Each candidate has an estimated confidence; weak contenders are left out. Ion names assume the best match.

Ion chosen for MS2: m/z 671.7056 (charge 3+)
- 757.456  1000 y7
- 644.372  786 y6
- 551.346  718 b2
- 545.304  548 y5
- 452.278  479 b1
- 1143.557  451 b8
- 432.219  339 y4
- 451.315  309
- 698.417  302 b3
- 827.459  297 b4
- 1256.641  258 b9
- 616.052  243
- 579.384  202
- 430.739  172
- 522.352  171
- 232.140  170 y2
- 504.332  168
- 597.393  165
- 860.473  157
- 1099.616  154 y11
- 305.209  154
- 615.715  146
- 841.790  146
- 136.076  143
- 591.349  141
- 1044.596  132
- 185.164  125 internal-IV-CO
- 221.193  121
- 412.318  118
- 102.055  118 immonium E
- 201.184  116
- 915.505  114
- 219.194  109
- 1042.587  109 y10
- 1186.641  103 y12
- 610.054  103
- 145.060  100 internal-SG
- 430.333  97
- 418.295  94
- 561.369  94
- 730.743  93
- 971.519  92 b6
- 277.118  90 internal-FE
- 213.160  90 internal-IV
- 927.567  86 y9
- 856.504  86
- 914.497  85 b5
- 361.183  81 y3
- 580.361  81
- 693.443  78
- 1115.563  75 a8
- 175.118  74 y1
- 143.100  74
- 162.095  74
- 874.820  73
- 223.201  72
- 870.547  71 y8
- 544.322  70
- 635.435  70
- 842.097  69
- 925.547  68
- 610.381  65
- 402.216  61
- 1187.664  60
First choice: (itraq8)-FVFESGN(deam)GIIVLAEGR (confidence 0.99)
PTMs: an iTRAQ 8-plex tag on the N-terminus and deamidation on N7
Formula: C85[13C]7H145N22[15N]O27
Calculated mass: 2012.0885 Da
Backbone bonds with an ion: 15 of 15
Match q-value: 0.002
Taxon: Phaeodactylum tricornutum
Stretches of unproven order: none

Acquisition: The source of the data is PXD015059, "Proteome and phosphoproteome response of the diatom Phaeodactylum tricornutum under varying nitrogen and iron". Material from Phaeodactylum tricornutum was analysed. The sample: material: cells. Protein cleavage by trypsin. Mass spectrometer used: LTQ Orbitrap Velos.